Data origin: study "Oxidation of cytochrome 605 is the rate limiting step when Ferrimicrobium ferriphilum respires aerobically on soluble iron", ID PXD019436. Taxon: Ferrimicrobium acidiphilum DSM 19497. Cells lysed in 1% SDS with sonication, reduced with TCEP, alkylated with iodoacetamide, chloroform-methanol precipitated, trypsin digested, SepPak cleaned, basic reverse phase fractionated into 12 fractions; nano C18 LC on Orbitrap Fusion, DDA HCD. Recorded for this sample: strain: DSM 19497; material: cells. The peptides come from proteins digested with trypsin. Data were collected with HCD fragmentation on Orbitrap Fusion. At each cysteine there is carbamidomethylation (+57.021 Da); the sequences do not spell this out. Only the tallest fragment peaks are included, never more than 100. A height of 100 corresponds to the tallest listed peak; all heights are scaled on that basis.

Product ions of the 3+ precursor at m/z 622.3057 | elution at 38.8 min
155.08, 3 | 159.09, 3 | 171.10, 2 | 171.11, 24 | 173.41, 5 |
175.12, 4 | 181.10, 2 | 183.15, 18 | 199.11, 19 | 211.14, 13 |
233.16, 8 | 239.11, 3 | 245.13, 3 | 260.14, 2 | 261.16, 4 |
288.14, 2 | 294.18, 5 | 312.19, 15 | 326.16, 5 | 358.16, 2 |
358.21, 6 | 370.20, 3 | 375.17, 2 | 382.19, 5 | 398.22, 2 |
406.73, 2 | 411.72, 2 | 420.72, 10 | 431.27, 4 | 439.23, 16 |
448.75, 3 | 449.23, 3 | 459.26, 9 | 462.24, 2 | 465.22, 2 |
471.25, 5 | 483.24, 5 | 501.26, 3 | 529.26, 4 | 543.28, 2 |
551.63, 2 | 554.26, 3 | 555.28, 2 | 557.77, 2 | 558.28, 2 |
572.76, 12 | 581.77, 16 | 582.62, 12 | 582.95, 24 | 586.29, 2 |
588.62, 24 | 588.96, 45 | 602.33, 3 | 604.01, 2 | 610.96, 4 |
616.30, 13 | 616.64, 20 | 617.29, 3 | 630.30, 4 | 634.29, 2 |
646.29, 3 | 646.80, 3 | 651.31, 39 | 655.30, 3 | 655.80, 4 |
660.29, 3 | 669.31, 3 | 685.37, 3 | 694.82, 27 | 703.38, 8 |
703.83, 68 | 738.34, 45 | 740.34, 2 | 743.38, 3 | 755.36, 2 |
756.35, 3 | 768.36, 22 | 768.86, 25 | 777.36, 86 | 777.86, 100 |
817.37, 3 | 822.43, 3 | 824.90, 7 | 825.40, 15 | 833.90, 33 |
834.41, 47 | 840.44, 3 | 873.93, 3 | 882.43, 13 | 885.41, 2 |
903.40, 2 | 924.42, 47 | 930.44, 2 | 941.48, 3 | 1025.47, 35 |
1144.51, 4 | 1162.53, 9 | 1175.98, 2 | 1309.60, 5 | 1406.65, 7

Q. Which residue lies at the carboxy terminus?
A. Arginine, i.e. R.

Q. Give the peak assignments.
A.
| m/z | ion |
|---|---|
| 175.12 | y1 +R |
| 439.23 | y3 +TY |
| 554.26 | y4 +D |
| 651.31 | y5 +P |
| 326.16 | y5++ |
| 738.34 | y6 +S |
| 924.42 | y7 +W |
| 1025.47 | y8 +T |
| 1162.53 | y9 +H |
| 581.77 | y9++ |
| 1309.60 | y10 +F |
| 655.30 | y10++ |
| 1406.65 | y11 +P |
| 703.83 | y11++ |
| 777.36 | y12++ +F |
| 833.90 | y13++ +I |
| 882.43 | y14++ +P |
| 588.62 | y14+++ |
| 199.11 | b2 +TP |
| 312.19 | b3 +I |
| 459.26 | b4 +F |
| 703.38 | b6 +PF |
| 840.44 | b7 +H |
| 420.72 | b7++ |
| 471.25 | b8++ +T |
| 634.29 | y5-NH3 |
| 1144.51 | y9-H2O |
| 572.76 | y9-H2O++ |
| 646.29 | y10-H2O++ |
| 694.82 | y11-H2O++ |
| 768.36 | y12-H2O++ |
| 824.90 | y13-H2O++ |
| 825.40 | y13-NH3++ |
| 181.10 | b2-H2O |
| 294.18 | b3-H2O |
| 685.37 | b6-H2O |
| 822.43 | b7-H2O |
| 411.72 | b7-H2O++ |
| 462.24 | b8-H2O++ |
| 555.28 | b9-H2O++ |
| 755.36 | b13-H2O++ |
| 171.11 | a2 |
| 431.27 | a4 |
| 616.30 | parent-H2O+++ |
| 616.64 | parent-NH3+++ |
| 183.15 | int. PI-CO |
| 211.14 | int. PI |
| 233.16 | int. IF-CO |
| 239.11 | int. HT |
| 245.13 | int. FP |
| 260.14 | int. TW-CO |
| 261.16 | int. IF |
| 288.14 | int. TW |
| 358.21 | int. PIF |
| 382.19 | int. PFH |
| 483.24 | int. PFHT |
| 529.26 | int. FPFH |
| 669.31 | int. PFHTW |
| 756.35 | int. PFHTWS |
| 159.09 | imm(W) |
| 588.96 | y14+++ M+1 |
| 655.80 | y10++ M+1 |
| 768.86 | y12-H2O++ M+1 |
| 777.86 | y12++ M+1 |
| 834.41 | y13++ M+1 |

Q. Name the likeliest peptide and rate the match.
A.
  TPIFPFHTWSPDTYR (0.99)